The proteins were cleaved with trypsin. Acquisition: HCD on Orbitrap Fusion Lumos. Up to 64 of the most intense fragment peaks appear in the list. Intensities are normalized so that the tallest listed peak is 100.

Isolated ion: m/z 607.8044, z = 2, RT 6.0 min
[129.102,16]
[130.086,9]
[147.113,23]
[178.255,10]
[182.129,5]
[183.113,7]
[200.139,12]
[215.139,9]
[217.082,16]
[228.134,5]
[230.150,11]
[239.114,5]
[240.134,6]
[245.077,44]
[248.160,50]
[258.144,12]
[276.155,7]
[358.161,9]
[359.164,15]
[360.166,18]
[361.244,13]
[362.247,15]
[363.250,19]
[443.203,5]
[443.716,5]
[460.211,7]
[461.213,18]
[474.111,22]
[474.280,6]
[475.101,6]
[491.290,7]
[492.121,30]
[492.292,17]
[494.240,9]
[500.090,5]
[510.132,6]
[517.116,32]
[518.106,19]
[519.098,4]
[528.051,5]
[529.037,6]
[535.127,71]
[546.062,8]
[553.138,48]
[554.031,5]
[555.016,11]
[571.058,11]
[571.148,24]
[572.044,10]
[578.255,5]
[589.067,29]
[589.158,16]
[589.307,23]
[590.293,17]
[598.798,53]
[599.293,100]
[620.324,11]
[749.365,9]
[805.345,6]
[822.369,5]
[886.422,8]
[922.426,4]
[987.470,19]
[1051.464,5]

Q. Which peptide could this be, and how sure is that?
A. QVTHEGSTVEK, near certain

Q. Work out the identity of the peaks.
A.
* 599.293 = p-NH3 2+
* 598.798 = p-H2O 2+
* 147.113 = y1
* 987.470 = y9
* 129.102 = y1-H2O
* 258.144 = y2-H2O
* 200.139 = a2
* 620.324 = y6
* 494.240 = y9 2+
* 749.365 = y7
* 130.086 = y1-NH3
* 886.422 = y8
* 276.155 = y2
* 578.255 = b5-NH3
* 822.369 = b8-H2O
* 443.716 = y8 2+
* 228.134 = b2
* 1051.464 = b10-NH3
* 922.426 = b9-NH3